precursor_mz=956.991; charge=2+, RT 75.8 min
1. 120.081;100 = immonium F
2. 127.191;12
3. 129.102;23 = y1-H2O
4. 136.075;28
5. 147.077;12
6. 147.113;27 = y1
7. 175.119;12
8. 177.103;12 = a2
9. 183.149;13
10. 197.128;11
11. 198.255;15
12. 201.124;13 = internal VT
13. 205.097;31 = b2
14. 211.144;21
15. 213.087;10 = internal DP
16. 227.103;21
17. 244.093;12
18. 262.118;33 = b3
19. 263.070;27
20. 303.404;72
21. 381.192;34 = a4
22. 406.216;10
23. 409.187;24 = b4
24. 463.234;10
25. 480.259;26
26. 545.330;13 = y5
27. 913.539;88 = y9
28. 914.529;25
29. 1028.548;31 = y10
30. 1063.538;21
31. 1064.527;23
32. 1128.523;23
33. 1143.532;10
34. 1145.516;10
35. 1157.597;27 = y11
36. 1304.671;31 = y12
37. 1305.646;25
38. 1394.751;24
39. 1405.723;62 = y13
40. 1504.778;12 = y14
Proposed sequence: GFGFVTFEDPTAVDAVLK
Confidence: 0.99
Modified residues: none
Molecular formula: C90H133N19O27
Bond coverage: 10 of 17
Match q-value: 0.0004

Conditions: enzyme=trypsin. MS2 fragmentation method: HCD.